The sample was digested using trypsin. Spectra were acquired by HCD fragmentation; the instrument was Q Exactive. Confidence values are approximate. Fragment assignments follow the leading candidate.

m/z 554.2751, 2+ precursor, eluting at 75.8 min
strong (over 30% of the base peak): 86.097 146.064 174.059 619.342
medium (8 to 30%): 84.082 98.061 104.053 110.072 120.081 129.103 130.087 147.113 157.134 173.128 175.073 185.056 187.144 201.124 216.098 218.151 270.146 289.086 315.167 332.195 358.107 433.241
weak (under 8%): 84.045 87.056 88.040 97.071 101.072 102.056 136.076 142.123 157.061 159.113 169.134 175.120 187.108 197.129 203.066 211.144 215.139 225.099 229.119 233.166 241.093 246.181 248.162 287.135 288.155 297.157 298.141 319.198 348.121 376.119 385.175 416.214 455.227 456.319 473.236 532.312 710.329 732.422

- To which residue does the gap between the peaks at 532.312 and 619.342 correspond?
  The peaks are 87.030 apart, matching serine (S) with residue mass 87.032.

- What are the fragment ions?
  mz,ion
147.11,y1
248.16,y2
532.31,y5
619.34,y6
732.42,y7
174.06,b1
376.12,b3
129.10,y1-18
130.09,y1-17
358.11,b3-18
146.06,a1
348.12,a3
173.13,int. IS-28
175.07,int. SD-28
185.06,int. SD-18
201.12,int. IS
203.07,int. SD
229.12,int. DI
84.05,immonium Q-17
84.08,immonium K-17
86.10,immonium L/I
88.04,immonium D
101.07,immonium Q
104.05,immonium M

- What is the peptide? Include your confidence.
  [Acetyl]-MSDISGQVTK, 98%

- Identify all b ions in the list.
  b1 and b3.

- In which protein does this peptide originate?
  Isoform 3 of RNA helicase Mov10l1 (MOV10L1, Q9BXT6-3), residues 1 to 10.

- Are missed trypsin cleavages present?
  None were missed.

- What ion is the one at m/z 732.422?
  m/z 732.422: y7, the last 7 residues (ISGQVTK), charge 1+.